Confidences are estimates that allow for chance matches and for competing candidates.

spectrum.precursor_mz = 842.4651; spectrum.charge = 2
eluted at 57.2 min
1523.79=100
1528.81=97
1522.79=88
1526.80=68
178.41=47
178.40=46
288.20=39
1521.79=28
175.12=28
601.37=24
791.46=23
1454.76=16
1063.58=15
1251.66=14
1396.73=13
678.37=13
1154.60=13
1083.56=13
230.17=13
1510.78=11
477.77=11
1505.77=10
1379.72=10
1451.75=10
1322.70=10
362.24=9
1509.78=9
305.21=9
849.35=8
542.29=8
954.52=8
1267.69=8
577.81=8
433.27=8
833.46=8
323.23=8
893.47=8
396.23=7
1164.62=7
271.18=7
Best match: [TMTpro]-GASTGIYEALELR, 0.99
PTMs: a TMTpro tag on the N-terminus
Matched intensity: 32%
Bonds covered: 12 of 12
Observed mass: 1682.916 Da
Specificity: one end was not made by the enzyme
Order taken from the database: none
Fragment ions: y1 at 175.12 | y2-NH3 at 271.18 | y2 at 288.20 | whole tag at 305.21 | b1 at 362.24 | b2 at 433.27 | y5 at 601.37 | b5 at 678.37 | b6 at 791.46 | precursor-H2O++ at 833.46 | y7 at 893.47 | b7 at 954.52 | y9 at 1063.58 | b8 at 1083.56 | b9 at 1154.60 | y10 at 1164.62 | y11 at 1251.66 | b10 at 1267.69 | y12 at 1322.70 | b11 at 1396.73

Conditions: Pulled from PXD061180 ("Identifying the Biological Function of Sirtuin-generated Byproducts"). Material from Homo sapiens was analysed. Recorded for this sample: strain: HCT116; material: cell lysate; extract: soluble fraction after 48-58 °C heat gradient; multiplexed treatments: water control, O-acetyl-ADP-ribose, ADP-ribose, nicotinamide, NAD, AMP (1 mM each). For digestion, trypsin was used. The instrument was Orbitrap Fusion Lumos, and the fragmentation method was HCD.